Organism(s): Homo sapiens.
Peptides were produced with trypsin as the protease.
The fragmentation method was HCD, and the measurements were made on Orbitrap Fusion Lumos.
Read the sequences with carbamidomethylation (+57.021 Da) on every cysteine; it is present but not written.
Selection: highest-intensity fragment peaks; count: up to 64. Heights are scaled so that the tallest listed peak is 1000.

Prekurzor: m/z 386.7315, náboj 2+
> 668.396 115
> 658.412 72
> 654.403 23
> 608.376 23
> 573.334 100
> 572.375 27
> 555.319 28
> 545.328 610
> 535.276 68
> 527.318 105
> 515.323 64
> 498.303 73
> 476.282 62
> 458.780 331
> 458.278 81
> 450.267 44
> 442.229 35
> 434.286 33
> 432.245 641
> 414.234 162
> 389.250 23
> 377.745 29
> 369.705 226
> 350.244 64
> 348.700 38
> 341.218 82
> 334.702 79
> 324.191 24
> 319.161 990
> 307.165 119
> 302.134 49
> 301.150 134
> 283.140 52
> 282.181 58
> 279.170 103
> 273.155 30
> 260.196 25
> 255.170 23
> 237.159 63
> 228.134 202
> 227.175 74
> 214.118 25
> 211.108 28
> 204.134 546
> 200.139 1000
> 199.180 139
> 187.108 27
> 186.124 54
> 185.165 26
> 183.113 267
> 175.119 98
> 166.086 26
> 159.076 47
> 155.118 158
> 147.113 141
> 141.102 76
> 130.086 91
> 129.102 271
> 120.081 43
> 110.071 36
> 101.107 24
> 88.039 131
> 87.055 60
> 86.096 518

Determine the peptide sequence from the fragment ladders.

Precursor m/z = 386.7315, charge = 2+, neutral mass = 771.448 Da.

Here is the y series, read from the C-terminus and starting from water plus a proton (19.018):
y1 147.113: +128.095 = K
y2 204.134: +57.021 = G
y3 319.161: +115.027 = tentatively D
y4 432.245: +113.084 = L/I
y5 545.328: +113.083 = L/I
y6 658.412: +113.084 = L/I
Remaining mass between the last y ion and MH+: 114.04 = N

b series from the N-terminal end, starting value H+ (1.007):
b2 228.134: +227.127 = a gap (could be A + R, or L/I + N, or Q + V, in either order)
b3 341.218: +113.084 = L/I

These steps get as far as NLLL[gap 115.027]GK, leaving the gaps open. L = Leu or Ile.

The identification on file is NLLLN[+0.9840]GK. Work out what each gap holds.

115.027 Da is N[+0.9840], whose residues add up to 115.027.
Peptide mass: 771.449 Da (calculated).

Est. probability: 0.98
Ions assigned:
ion	m/z
y_1+	147.11
y_2+	204.13
y_3+	319.16
y_4+	432.25
y_5+	545.33
y_6+	658.41
b_2+	228.13
b_3+	341.22
y_1-H2O+	129.10
y_1-NH3+	130.09
y_2-H2O+	186.12
y_2-NH3+	187.11
y_3-H2O+	301.15
y_3-NH3+	302.13
y_4-H2O+	414.23
b_2-NH3+	211.11
b_3-NH3+	324.19
a_1+	87.06
a_2+	200.14
internal LL-CO	199.18
internal LL	227.18
imm(L/I)	86.10
imm(K)	101.11